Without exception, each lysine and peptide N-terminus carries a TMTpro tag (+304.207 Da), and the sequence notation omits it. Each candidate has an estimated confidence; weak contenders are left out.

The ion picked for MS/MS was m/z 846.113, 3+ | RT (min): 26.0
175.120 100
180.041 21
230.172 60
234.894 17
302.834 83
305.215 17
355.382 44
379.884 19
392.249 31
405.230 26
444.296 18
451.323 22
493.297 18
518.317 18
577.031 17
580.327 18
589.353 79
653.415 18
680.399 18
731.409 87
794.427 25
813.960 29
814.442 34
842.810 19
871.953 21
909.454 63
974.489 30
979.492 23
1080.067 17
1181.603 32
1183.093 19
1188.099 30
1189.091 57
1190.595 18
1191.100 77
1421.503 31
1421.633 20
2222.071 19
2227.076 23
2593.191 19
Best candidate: STSVDDTDKSSSEAIMVR
Probability: 99%
Monoisotopic mass: 2535.2983 Da; Share of listed intensity explained: 40%; Backbone bonds with an ion: 10 of 17; Protein: Cordon-bleu protein-like 1 (Cobll1, Q3UMF0); Species: Mus musculus; Precursor neutral mass: 2535.317 Da; Order taken from the database: V4-D5, T7-K9, S10-E13, M16-V17
Fragment assignments: 175.120 -> y1; 405.230 -> y3; 518.317 -> y4; 589.353 -> y5; 979.492 -> y9; 814.442 -> y12^2; 871.953 -> y13^2; 392.249 -> b1; 493.297 -> b2; 580.327 -> b3; 794.427 -> b5; 909.454 -> b6; 974.489 -> b13^2; 1181.603 -> b17^2; 305.215 -> whole tag

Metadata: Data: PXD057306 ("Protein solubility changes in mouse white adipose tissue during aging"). The sample comes from Mus musculus. Conditions of this sample: run type: fraction series; material: white adipose tissue; fraction: basic pH reverse phase fraction 19. Digestion enzyme: trypsin. Fragmentation by HCD; spectra measured on Q Exactive HF.